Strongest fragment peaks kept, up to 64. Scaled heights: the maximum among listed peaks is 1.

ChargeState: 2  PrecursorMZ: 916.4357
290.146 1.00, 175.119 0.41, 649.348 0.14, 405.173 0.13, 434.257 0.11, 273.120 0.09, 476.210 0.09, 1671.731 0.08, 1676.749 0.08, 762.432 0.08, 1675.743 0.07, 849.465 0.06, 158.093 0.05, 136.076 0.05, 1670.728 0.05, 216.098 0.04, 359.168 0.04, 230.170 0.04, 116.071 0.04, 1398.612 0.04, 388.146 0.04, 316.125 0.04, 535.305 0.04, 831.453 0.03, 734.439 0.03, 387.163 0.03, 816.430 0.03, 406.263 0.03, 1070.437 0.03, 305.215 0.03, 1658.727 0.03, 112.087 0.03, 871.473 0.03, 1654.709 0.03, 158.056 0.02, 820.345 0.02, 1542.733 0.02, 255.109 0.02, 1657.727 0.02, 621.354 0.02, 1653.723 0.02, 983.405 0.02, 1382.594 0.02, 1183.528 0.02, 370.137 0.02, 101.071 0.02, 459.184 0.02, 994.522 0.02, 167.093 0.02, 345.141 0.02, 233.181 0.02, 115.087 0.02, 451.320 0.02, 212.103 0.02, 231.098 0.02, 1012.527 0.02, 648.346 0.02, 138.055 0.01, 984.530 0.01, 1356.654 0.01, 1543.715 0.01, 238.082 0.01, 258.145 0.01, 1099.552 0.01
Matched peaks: 101.07: imm. Q, 112.09: imm. R-NH3, 136.08: imm. Y, 158.09: y1-NH3, 175.12: y1, 216.10: int(TN), 273.12: y2-NH3, 290.15: y2, 305.22: tag ion, 345.14: int(SQE), 387.16: y3-H2O, 388.15: y3-NH3, 405.17: y3, 406.26: a1, 434.26: b1, 459.18: y4-NH3, 476.21: y4, 535.31: b2, 621.35: a3, 649.35: b3, 734.44: a4, 762.43: b4, 820.35: y7, 831.45: b5-H2O, 849.47: b5, 983.41: y8, 984.53: a6, 994.52: b6-H2O, 1012.53: b6, 1070.44: y9, 1099.55: b7, 1183.53: y10, 1356.65: b9, 1398.61: y12, 1542.73: b11
Assignment: (tmtpro)-ETNISYSQEADDR - 0.99
Modified residues: a TMTpro tag on the N-terminus
Calculated mass: 1830.8556 Da
Explained intensity: 77%
Bonds covered: 11 of 12
Organism: Homo sapiens
Measured neutral mass: 1830.857 Da

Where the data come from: Organism: Homo sapiens. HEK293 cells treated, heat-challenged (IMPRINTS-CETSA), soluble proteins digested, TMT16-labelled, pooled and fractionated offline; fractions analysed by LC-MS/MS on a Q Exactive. Recorded for this sample: strain: HEK293; material: cells; fraction: 18. Protease for the digest: trypsin. The measurements used Q Exactive as the mass spectrometer and HCD for fragmentation.